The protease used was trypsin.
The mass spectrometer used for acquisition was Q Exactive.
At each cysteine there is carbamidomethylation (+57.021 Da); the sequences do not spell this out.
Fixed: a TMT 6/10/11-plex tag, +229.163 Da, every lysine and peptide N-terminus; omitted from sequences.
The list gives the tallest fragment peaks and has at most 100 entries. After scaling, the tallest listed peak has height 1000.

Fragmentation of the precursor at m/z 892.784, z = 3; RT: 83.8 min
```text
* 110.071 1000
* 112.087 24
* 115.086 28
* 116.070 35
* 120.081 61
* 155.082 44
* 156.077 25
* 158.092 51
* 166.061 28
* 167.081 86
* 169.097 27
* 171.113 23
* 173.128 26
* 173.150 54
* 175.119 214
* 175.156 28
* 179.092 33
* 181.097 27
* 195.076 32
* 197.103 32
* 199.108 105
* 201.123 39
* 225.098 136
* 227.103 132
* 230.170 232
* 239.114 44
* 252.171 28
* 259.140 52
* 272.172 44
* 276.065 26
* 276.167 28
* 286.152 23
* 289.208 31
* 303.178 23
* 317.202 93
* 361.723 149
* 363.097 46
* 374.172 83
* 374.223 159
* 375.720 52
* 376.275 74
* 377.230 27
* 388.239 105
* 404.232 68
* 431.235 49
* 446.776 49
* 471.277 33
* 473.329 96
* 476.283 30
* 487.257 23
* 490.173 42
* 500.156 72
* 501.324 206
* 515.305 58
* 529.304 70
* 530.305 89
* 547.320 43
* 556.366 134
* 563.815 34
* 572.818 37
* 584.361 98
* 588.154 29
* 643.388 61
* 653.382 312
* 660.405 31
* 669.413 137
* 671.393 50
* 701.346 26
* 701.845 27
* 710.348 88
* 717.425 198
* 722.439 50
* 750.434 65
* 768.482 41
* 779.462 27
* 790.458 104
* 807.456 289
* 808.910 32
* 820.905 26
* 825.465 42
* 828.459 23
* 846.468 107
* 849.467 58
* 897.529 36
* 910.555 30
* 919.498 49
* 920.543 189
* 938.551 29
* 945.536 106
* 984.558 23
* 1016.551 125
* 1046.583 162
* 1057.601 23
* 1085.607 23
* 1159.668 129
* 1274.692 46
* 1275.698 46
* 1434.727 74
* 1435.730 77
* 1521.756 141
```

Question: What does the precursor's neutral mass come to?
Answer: Using (m/z − 1.00728) × 3, the mass is 2675.330 Da.

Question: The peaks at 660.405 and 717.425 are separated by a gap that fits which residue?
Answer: Gap of 57.020 observed, consistent with residue mass 57.021 for glycine (G).

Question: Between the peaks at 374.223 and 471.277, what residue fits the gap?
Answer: gap=97.054; residue=proline (P); residue mass=97.053

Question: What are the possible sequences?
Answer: SGPIS[+79.9663]PGIHSCDLTVEGLATVTR
Est. probability: 0.98

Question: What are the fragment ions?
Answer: immonium H = 110.071, immonium R-NH3 = 112.087, int GP = 155.082, y1-NH3 = 158.092, int GI = 171.113, int TV-CO = 173.128, y1 = 175.119, int HS-CO = 197.103, int TV = 201.123, int HS = 225.098, intact tag = 230.170, y2-NH3 = 259.140, int CD = 276.065, y2 = 276.167, a1 = 289.208, b1 = 317.202, int SCD = 363.097, b2 = 374.223, b3 = 471.277, y4 = 476.283, int HSCD = 500.156, y5-H2O = 529.304, y5 = 547.320, a4 = 556.366, b10-H3PO4(2+) = 572.818, b4 = 584.361, b5-H3PO4 = 653.382, y6 = 660.405, b12-H3PO4(2+) = 710.348, y7 = 717.425, b6-H3PO4 = 750.434, b7-H3PO4 = 807.456, y15-H2O(2+) = 820.905, y8-H2O = 828.459, y8 = 846.468, b8-H3PO4 = 920.543, y9 = 945.536, y10 = 1046.583, b9-H3PO4 = 1057.601, y11 = 1159.668, y12 = 1274.692, y12+i = 1275.698, y13 = 1434.727, y13+i = 1435.730, y14 = 1521.756

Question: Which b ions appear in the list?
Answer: b1, b2, b3 and b4.

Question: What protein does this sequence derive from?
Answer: tRNA-specific adenosine deaminase 1 (ADAT1, Q9BUB4), residues 223 to 245.

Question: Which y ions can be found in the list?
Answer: y1, y2, y4, y5, y6, y7, y8, y9, y10, y11, y12, y13 and y14.

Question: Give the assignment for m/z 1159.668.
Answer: It is y11 at m/z 1159.668: the last 11 residues (LTVEGLATVTR), charge 1+.